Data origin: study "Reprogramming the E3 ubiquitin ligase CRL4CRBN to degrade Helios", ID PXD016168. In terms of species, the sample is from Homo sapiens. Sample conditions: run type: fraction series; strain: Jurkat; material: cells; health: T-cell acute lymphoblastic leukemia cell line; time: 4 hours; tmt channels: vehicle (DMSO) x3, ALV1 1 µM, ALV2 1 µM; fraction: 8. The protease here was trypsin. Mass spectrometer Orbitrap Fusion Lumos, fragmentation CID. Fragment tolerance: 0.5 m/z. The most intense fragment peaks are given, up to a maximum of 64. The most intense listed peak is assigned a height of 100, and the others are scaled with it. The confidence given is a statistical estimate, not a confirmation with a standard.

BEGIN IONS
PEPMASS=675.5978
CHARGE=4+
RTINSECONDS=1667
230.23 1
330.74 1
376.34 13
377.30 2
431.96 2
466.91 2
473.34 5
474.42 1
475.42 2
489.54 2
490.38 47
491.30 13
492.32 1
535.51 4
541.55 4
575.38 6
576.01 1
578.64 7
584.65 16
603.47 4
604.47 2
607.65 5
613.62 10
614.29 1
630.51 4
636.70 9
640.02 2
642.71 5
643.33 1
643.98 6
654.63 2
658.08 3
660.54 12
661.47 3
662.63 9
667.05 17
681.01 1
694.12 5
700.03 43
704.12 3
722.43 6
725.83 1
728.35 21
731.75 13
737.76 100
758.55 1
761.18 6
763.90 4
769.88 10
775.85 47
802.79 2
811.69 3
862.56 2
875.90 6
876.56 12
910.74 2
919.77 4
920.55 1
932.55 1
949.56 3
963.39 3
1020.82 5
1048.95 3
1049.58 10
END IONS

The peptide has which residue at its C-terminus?
K = lysine.

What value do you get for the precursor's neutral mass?
2698.362 Da, calculated as (m/z − 1.00728) × 4.

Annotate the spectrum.
y1+	376.34
y2+	490.38
y3+	603.47
y6+	862.56
y7+	949.56
y7++	475.42
b8++	575.38
b11++	704.12
b12++	761.18
b13++	811.69
b14++	875.90
b14+++	584.65
b15+++	613.62
b17++	1020.82
b18+++	700.03
b19+++	737.76
y2-NH3+	473.34
y4+ or b10++	660.54
y13++ or b20+++	775.85
y1+ isotope	377.30
y2-NH3+ isotope	474.42
y2+ isotope	491.30

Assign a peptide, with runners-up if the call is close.
[TMT6plex]-ETPHRPSDGLSNTESSDGLNK[TMT6plex] - very strong

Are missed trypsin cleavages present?
The peptide contains none.

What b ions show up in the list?
b8, b11, b12, b13, b14, b15, b17, b18 and b19.

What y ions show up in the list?
y1, y2, y3, y6 and y7.

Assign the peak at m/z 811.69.
That's b13++ at m/z 811.69, in other words the first 13 residues (ETPHRPSDGLSNT), charge 2+.